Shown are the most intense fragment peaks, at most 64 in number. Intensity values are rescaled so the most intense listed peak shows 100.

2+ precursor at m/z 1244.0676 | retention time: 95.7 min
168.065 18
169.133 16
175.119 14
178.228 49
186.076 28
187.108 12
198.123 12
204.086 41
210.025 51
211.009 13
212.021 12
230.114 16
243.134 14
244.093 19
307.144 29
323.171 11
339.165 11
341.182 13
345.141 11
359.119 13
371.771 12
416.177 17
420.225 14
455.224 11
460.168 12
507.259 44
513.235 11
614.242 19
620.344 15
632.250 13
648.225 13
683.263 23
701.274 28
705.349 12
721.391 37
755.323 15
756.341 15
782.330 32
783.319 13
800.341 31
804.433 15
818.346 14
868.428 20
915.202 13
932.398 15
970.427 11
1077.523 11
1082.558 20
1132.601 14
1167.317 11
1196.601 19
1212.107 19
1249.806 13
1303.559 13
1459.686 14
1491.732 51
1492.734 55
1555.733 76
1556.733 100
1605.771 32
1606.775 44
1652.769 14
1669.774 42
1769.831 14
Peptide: ATQDN[Deamidated]TSVNPMMNTLM[Oxidation]TLSLC[Carbamidomethyl]K
Confidence in the match: 95%
Other candidates: none close
Modified residues: deamidation on N5, oxidation on M16 and carbamidomethylation on C21 | Precursor error: +1.8 ppm | Explained intensity: 56% | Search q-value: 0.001 | Observed mass: 2486.121 Da
Explained peaks:
168.065 18 ?
169.133 16 ?
175.119 14 ?
178.228 49 ?
186.076 28 ?
187.108 12 ?
198.123 12 ?
204.086 41 ?
210.025 51 ?
211.009 13 ?
212.021 12 ?
230.114 16 ?
243.134 14 ?
244.093 19 ?
307.144 29 y2
323.171 11 ?
339.165 11 ?
341.182 13 ?
345.141 11 TQD internal
359.119 13 QDN[Deamidated] internal
371.771 12 ?
416.177 17 b4
420.225 14 y3
455.224 11 ?
460.168 12 TQDN[Deamidated] internal
507.259 44 y4
513.235 11 ?
614.242 19 b6-H2O
620.344 15 y5
632.250 13 b6
648.225 13 ?
683.263 23 ?
701.274 28 b7-H2O
705.349 12 ?
721.391 37 y6
755.323 15 ?
756.341 15 ?
782.330 32 ?
783.319 13 ?
800.341 31 b8-H2O
804.433 15 y7-CH4SO
818.346 14 b8
868.428 20 y7
915.202 13 ?
932.398 15 b9
970.427 11 ?
1077.523 11 ?
1082.558 20 y9
1132.601 14 y10-CH4SO
1167.317 11 ?
1196.601 19 y10
1212.107 19 ?
1249.806 13 ?
1303.559 13 ?
1459.686 14 ?
1491.732 51 y13-CH4SO
1492.734 55 y13-CH4SO 13C
1555.733 76 y13
1556.733 100 y13 13C
1605.771 32 y14-CH4SO
1606.775 44 y14-CH4SO 13C
1652.769 14 ?
1669.774 42 y14
1769.831 14 ?

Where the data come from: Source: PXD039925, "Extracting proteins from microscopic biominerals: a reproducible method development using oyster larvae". Organism: Magallana hongkongensis. Method development for extracting proteins from microscopic biominerals, using the larval shells of the Hong Kong oyster. Shell proteins were extracted and analysed by bottom-up proteomics to establish a reproducible workflow. The sample: material: larval shell; time: larva. The proteins were cleaved with trypsin. Instrument: Orbitrap Fusion Lumos (fragmentation by HCD).